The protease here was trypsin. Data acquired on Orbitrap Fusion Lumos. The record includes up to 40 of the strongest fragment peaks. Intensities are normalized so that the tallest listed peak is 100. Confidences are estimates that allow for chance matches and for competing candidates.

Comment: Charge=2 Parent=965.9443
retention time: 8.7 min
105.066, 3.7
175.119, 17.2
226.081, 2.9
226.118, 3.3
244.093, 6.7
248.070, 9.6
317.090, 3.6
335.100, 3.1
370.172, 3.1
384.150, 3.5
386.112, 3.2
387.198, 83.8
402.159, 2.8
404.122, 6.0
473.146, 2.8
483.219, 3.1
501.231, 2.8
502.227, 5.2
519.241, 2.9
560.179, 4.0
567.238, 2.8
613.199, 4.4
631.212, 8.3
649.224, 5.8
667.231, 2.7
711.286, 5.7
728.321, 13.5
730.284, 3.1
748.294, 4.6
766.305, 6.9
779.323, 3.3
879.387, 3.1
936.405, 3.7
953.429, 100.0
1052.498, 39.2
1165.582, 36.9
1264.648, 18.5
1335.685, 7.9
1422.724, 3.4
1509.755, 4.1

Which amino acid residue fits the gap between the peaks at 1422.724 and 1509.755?
Gap 87.031: serine (S), residue mass 87.032.

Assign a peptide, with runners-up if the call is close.
SC[Carbamidomethyl]SSSSAVIVPQPEDPDR
Match confidence: very strong

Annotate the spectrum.
953.429 y8, 387.198 y3, 1052.498 y9, 1165.582 y10, 1264.648 y11, 175.119 y1, 728.321 y6, 248.070 b2, 1335.685 y12, 766.305 b8, 404.122 b4-H2O, 649.224 b7-H2O, 711.286 y6-NH3, 502.227 y4, 748.294 b8-H2O, 1509.755 y14, 936.405 y8-NH3, 317.090 b3-H2O, 1422.724 y13, 226.118 internal PQ, 370.172 y3-NH3, 335.100 b3, 879.387 b9, 567.238 internal PQPED, 667.231 b7

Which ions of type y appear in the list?
y1, y3, y4, y6, y8, y9, y10, y11, y12, y13 and y14.

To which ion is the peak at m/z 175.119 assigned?
The signal at m/z 175.119 corresponds to y1, namely the last residue (R), charge 1+.